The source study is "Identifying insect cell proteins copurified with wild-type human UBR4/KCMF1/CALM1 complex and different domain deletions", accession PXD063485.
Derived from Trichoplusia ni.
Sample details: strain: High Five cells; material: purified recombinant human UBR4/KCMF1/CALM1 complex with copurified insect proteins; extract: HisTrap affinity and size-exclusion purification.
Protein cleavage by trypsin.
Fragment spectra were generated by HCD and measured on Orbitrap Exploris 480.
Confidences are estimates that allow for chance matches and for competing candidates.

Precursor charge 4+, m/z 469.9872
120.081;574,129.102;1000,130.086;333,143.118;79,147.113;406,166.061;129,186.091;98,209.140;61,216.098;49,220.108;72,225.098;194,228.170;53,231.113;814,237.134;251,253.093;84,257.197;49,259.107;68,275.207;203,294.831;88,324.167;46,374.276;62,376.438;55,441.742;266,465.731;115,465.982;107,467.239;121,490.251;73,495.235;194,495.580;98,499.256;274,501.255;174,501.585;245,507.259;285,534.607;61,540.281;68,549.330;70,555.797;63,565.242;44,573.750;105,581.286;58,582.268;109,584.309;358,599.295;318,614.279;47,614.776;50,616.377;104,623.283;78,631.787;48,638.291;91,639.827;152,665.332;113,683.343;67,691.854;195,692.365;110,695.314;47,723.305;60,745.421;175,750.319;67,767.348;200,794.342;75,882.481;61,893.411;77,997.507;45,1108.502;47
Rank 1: (pyro)-EFVHSQGLDHEQNVKK
Estimated confidence: likely
Observed mass: 1875.920 Da
Fragment matches:
| m/z | ion |
|---|---|
| 120.081 | Imm-F |
| 129.102 | y(1)-18 |
| 130.086 | y(1)-17 |
| 147.113 | y(1) |
| 209.140 | VH-28 internal |
| 216.098 | SQ internal |
| 225.098 | HS internal |
| 228.170 | VK internal |
| 231.113 | a(2) |
| 237.134 | VH internal |
| 253.093 | DH internal |
| 257.197 | y(2)-18 |
| 259.107 | b(2) |
| 275.207 | y(2) |
| 294.831 | y(7)(3+) |
| 324.167 | VHS internal |
| 374.276 | y(3) |
| 441.742 | y(7)(2+) |
| 465.731 | parent-17(4+) |
| 465.982 | parent-17(4+)+i |
| 467.239 | a(4) |
| 490.251 | y(8)-18(2+) |
| 495.235 | b(4) |
| 499.256 | y(8)(2+) |
| 507.259 | y(13)(3+) |
| 540.281 | y(14)(3+) |
| 555.797 | y(9)(2+) |
| 582.268 | b(5) |
| 584.309 | y(10)(2+) |
| 616.377 | y(5) |
| 639.827 | y(11)-17(2+) |
| 683.343 | y(12)-17(2+) |
| 691.854 | y(12)(2+) |
| 695.314 | b(12)(2+) |
| 745.421 | y(6) |
| 750.319 | b(7)-17 |
| 767.348 | b(7) |
| 882.481 | y(7) |
| 997.507 | y(8) |